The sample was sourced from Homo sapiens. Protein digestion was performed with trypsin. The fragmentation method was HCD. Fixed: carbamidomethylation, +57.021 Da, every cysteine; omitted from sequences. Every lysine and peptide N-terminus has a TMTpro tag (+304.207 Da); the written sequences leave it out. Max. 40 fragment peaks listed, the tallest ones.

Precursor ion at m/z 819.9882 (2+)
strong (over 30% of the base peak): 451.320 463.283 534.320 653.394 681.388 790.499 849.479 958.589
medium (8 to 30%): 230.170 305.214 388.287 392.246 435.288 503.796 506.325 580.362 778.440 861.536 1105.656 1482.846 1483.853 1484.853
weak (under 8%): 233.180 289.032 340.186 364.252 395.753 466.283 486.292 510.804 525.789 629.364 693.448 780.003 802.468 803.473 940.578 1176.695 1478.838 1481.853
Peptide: SAAFPAPIEK
Probability correct: 0.99
Chemical formula: C64[13C]14H125N13[15N]4O20
Calculated monoisotopic mass: 1637.9638 Da
Matched intensity: 81%
Neutral mass: 1637.962 Da
Specificity: one end was not made by the enzyme
Residues whose order the peaks leave open: none
Annotated peaks: cleaved tag = 305.214 | internal-PIE = 340.186 | a1+ = 364.252 | b1+ = 392.246 | a2+ = 435.288 | y1+ = 451.320 | b2+ = 463.283 | a3+ = 506.325 | b3+ = 534.320 | y2+ = 580.362 | a4+ = 653.394 | b4+ = 681.388 | y3+ = 693.448 | b5+ = 778.440 | y4+ = 790.499 | b6+ = 849.479 | y5+ = 861.536 | y6-H2O+ = 940.578 | y6+ = 958.589 | y7+ = 1105.656 | y8+ = 1176.695